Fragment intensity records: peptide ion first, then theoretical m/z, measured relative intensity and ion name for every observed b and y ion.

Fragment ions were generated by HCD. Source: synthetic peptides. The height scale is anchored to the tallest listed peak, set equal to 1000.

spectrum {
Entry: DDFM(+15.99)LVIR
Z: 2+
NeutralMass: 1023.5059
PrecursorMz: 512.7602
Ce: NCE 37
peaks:
175.119 -> I=378 "y1"
231.061 -> I=219 "b2"
288.203 -> I=326 "y2"
324.199 -> I=18 "y5++"
378.130 -> I=172 "b3"
387.271 -> I=478 "y3"
397.733 -> I=35 "y6++"
500.355 -> I=1000 "y4"
525.165 -> I=83 "b4"
638.249 -> I=17 "b5"
647.391 -> I=322 "y5"
794.459 -> I=104 "y6"
909.486 -> I=5 "y7"
}

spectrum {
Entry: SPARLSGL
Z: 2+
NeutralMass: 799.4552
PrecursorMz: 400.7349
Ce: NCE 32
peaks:
132.102 -> I=293 "y1"
185.092 -> I=86 "b2"
189.123 -> I=128 "y2"
256.129 -> I=9 "b3"
263.161 -> I=61 "b5++"
276.155 -> I=23 "y3"
335.188 -> I=13 "b7++"
357.219 -> I=618 "y7++"
389.239 -> I=25 "y4"
412.230 -> I=103 "b4"
525.314 -> I=86 "b5"
545.341 -> I=152 "y5"
612.346 -> I=69 "b6"
616.378 -> I=1000 "y6"
669.368 -> I=230 "b7"
713.430 -> I=262 "y7"
}

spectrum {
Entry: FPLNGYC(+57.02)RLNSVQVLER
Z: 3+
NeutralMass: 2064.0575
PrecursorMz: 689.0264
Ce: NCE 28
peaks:
175.119 -> I=75 "y1"
245.128 -> I=215 "b2"
358.213 -> I=71 "b3"
417.246 -> I=16 "y3"
472.255 -> I=35 "b4"
504.740 -> I=10 "b8++"
516.314 -> I=37 "y4"
561.282 -> I=9 "b9++"
607.354 -> I=28 "y10++"
618.303 -> I=27 "b10++"
644.373 -> I=138 "y5"
661.819 -> I=15 "b11++"
687.370 -> I=80 "y11++"
743.441 -> I=15 "y6"
768.901 -> I=70 "y12++"
775.383 -> I=36 "b13++"
797.412 -> I=421 "y13++"
830.473 -> I=33 "y7"
854.433 -> I=1000 "y14++"
910.975 -> I=794 "y15++"
959.502 -> I=226 "y16++"
}

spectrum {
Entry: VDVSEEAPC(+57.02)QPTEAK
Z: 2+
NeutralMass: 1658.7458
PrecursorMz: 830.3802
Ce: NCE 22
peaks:
147.113 -> I=25 "y1"
215.103 -> I=32 "b2"
218.150 -> I=60 "y2"
314.171 -> I=61 "b3"
347.193 -> I=19 "y3"
401.203 -> I=42 "b4"
448.240 -> I=8 "y4"
465.721 -> I=12 "y8++"
501.240 -> I=6 "y9++"
530.246 -> I=62 "b5"
545.293 -> I=226 "y5"
565.761 -> I=3 "y10++"
630.282 -> I=8 "y11++"
659.288 -> I=132 "b6"
673.352 -> I=27 "y6"
673.798 -> I=47 "y12++"
723.332 -> I=76 "y13++"
730.325 -> I=345 "b7"
780.846 -> I=6 "y14++"
827.378 -> I=12 "b8"
833.382 -> I=25 "y7"
930.435 -> I=1000 "y8"
987.409 -> I=16 "b9"
1001.472 -> I=285 "y9"
1115.467 -> I=83 "b10"
1130.515 -> I=166 "y10"
1212.520 -> I=3 "b11"
1259.557 -> I=64 "y11"
1313.568 -> I=7 "b12"
1346.589 -> I=96 "y12"
1442.610 -> I=23 "b13"
1445.658 -> I=8 "y13"
1513.647 -> I=16 "b14"
1560.685 -> I=1 "y14"
}

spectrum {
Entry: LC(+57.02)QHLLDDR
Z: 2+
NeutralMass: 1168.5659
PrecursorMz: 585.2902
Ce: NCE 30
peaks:
175.119 -> I=521 "y1"
274.122 -> I=394 "b2"
290.146 -> I=1000 "y2"
384.704 -> I=196 "y6++"
402.181 -> I=115 "b3"
405.173 -> I=187 "y3"
440.721 -> I=42 "b7++"
448.733 -> I=91 "y7++"
518.257 -> I=552 "y4"
528.748 -> I=786 "y8++"
539.240 -> I=260 "b4"
631.341 -> I=587 "y5"
652.324 -> I=255 "b5"
765.408 -> I=88 "b6"
768.400 -> I=791 "y6"
880.435 -> I=385 "b7"
896.458 -> I=551 "y7"
995.461 -> I=112 "b8"
1056.489 -> I=79 "y8"
}

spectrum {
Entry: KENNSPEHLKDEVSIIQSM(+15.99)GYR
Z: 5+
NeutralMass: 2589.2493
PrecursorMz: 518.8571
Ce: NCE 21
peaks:
175.119 -> I=63 "y1"
271.623 -> I=178 "y4++"
287.135 -> I=29 "b5++"
315.139 -> I=402 "y5++"
338.182 -> I=74 "y2"
379.169 -> I=119 "y6++"
395.204 -> I=1000 "y3"
435.711 -> I=38 "y7++"
507.583 -> I=111 "b13+++"
525.254 -> I=35 "b9++"
536.594 -> I=133 "b14+++"
542.239 -> I=353 "y4"
574.288 -> I=876 "b15+++"
611.983 -> I=519 "b16+++"
629.271 -> I=995 "y5"
654.669 -> I=320 "b17+++"
673.339 -> I=65 "y17+++"
683.680 -> I=81 "b18+++"
757.330 -> I=116 "y6"
804.387 -> I=238 "b14++"
860.929 -> I=608 "b15++"
917.471 -> I=81 "b16++"
}